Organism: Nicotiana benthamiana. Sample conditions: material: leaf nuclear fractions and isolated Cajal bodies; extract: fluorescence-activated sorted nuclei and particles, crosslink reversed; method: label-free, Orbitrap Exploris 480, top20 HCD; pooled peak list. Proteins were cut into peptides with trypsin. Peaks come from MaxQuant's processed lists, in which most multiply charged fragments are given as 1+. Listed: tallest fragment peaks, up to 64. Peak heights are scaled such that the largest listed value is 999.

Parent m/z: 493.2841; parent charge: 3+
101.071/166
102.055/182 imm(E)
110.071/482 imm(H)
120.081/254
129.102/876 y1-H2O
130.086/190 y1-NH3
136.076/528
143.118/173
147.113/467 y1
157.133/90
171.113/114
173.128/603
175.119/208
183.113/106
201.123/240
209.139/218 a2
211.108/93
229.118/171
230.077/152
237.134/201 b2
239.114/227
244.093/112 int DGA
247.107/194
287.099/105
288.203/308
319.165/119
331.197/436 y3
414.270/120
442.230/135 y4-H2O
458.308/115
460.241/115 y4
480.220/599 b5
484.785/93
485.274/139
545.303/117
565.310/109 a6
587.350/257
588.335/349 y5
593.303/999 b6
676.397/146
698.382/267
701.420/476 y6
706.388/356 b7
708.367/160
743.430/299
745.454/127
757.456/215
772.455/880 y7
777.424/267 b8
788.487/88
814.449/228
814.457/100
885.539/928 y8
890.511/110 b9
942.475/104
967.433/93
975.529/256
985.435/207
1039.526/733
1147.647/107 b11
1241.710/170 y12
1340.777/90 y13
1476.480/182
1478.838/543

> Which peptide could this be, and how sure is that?
HVDGALLALKEPSK
Match confidence: almost certain

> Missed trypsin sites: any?
n = 1; after K10.

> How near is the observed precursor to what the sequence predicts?
Against the calculated m/z of 493.2840, the error is +0.3 ppm.